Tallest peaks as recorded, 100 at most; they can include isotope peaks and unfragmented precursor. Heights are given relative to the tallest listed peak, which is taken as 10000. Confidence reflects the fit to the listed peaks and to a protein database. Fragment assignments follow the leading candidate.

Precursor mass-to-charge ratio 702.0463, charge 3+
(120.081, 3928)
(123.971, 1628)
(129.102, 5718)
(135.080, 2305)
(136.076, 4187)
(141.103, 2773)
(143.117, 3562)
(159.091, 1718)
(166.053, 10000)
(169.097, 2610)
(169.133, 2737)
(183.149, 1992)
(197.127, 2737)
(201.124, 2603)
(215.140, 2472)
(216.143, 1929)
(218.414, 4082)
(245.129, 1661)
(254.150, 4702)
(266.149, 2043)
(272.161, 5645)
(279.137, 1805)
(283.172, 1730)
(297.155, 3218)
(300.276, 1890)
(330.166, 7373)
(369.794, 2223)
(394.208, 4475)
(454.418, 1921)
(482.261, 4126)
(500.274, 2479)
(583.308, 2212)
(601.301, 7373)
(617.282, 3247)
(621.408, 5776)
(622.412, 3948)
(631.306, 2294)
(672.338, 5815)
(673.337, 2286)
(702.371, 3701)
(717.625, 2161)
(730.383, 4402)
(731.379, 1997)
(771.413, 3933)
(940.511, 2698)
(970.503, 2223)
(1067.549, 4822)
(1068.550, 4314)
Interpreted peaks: 601.301 y5 | 672.338 y6 +A | 771.413 y7 +V | 970.503 y9 +AQ | 1067.549 y10 +P | 197.127 b2 +VP | 617.282 b6 | 730.383 b7 +I | 940.511 b9 +PI | 169.133 a2 | 266.149 internal-PPA | 297.155 internal-PAQ | 394.208 internal-PPAQ | 631.306 internal-PAYEGI | 136.076 immonium Y | 673.337 y6 M+1 | 731.379 b7 M+1 | 1068.550 y10 M+1
Proposed sequence: VPAYEGIPIPPAQVAPQNSR - 0.90
Intensity explained: 39% | Backbone bonds with an ion: 9 of 19 | Residues whose order the peaks leave open: V1-P2, A3-G6, P8-I9, A12-Q13, P16-R20

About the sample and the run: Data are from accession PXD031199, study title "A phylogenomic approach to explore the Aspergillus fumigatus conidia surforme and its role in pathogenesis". Sample conditions: material: conidial surface peptides (trypsin shaving); medium: potato dextrose agar. The digestion used trypsin. Data were collected on Q Exactive HF.